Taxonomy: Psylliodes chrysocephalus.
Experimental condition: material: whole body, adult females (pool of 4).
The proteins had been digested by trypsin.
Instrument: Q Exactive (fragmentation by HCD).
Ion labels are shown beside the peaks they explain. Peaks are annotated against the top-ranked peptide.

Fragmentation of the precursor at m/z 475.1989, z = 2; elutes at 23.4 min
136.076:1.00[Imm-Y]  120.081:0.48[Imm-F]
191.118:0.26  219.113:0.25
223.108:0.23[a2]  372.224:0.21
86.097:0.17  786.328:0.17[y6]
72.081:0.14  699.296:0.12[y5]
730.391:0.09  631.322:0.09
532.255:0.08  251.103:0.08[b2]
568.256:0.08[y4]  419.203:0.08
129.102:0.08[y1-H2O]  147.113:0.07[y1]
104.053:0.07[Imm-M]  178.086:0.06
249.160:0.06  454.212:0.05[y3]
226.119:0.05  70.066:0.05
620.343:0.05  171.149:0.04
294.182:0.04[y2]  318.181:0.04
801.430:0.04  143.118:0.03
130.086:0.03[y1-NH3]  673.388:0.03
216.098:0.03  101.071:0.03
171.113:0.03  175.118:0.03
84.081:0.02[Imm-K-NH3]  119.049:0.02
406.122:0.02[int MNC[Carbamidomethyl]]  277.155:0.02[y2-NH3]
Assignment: YSMNC[Carbamidomethyl]FK, 99%
Modified residues: carbamidomethylation on C5; Elemental formula: C41H60N10O12S2; Monoisotopic mass: 948.3834 Da; Precursor mass error: -0.1 ppm; Bond coverage: 6 of 6; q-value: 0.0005; Source protein: Lysosomal Pro-X carboxypeptidase (PSYICH_LOCUS9594, A0A9P0GB87); Observed mass: 948.383 Da; Order taken from the database: none